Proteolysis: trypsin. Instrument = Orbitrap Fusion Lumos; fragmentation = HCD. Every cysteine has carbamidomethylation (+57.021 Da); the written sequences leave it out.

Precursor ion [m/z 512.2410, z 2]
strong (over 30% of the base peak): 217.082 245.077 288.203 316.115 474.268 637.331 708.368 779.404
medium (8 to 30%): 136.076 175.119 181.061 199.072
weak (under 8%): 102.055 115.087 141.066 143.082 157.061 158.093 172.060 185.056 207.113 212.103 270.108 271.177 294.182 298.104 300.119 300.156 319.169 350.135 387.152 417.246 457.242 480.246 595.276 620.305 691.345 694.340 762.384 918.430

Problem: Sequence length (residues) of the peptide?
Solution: The peptide has 9 residues.

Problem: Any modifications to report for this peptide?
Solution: No, none.

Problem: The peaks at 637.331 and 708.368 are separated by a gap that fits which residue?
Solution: The separation is 71.037, consistent with alanine (A) at residue mass 71.037.

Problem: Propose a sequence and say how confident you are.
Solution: DEAAYGELR
Confidence: confident, 99%

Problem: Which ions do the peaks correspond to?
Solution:
175.119	y1
288.203	y2
417.246	y3
474.268	y4
637.331	y5
319.169	y5++
708.368	y6
779.404	y7
245.077	b2
316.115	b3
387.152	b4
158.093	y1-NH3
271.177	y2-NH3
457.242	y4-NH3
620.305	y5-NH3
691.345	y6-NH3
762.384	y7-NH3
298.104	b3-H2O
217.082	a2
115.087	internal AA-CO
143.082	internal AA
300.156	internal GEL
350.135	internal YGE
102.055	imm E
136.076	imm Y